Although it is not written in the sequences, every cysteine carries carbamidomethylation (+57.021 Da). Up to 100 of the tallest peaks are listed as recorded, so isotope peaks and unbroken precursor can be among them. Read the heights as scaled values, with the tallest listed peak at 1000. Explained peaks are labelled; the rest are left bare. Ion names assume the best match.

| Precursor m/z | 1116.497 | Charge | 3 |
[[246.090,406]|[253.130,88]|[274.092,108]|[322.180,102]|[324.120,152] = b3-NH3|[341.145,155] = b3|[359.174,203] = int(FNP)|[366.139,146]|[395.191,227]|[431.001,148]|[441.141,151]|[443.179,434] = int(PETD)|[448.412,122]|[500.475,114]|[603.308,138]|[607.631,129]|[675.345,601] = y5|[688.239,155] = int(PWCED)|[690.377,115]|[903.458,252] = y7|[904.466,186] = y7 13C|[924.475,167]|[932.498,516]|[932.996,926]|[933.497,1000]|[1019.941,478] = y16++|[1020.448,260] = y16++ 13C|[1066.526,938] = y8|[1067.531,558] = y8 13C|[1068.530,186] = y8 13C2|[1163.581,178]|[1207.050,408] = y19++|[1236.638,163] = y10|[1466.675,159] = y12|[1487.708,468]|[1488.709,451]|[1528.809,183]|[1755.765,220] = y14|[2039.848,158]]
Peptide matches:
  NPETDTYILFNPWCEDDAVYLDNEKER selected as M+1: low, 50%
  N[Deamidated]PETDTYILFNPWCEDDAVYLDNEKER: very low, 35%
Taxon: Homo sapiens
Measured neutral mass: 3346.469 Da (M+1 peak)

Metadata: The sample was sourced from Homo sapiens. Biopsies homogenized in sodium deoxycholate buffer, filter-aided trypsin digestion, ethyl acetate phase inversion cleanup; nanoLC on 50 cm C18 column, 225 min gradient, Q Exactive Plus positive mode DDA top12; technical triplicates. Recorded for this sample: material: colon mucosa biopsy; clinical group: rheumatoid arthritis, gastrointestinal healthy; method: label-free LC-MS/MS, Q Exactive Plus, positive DDA. Proteins were proteolysed with trypsin. The data were collected using HCD fragmentation.